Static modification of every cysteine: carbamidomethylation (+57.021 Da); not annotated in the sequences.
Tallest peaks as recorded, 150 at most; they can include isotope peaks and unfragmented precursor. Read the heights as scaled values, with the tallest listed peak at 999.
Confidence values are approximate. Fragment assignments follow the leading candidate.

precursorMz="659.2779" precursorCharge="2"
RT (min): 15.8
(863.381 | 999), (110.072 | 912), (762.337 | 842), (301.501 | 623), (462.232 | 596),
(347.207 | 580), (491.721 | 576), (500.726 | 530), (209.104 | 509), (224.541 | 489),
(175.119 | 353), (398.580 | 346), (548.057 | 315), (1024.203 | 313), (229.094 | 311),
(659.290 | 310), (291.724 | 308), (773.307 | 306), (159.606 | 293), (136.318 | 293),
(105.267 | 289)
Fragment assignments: y8 at 863.381 | imm H at 110.072 | y7 at 762.337 | y4 at 462.232 | y3 at 347.207 | y9-H2O 2+ at 491.721 | y9 2+ at 500.726 | int(AH) at 209.104 | y1 at 175.119
Putative IDs:
* MDAHTNADDATR [99%]
Modifications: none
Formula: C50H80N18O22S
Matched intensity: 58%
Backbone bonds with an ion: 6 of 11
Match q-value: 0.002
Order not fixed by the main ion series: M1-A3, N6-D8, A10-T11

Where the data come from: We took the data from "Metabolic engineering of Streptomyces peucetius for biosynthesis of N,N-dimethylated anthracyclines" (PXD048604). Organism of origin: Streptomyces peucetius subsp. caesius. Proteolysis was carried out with trypsin. The peptide ions were fragmented by HCD; the mass spectrometer was Q Exactive HF.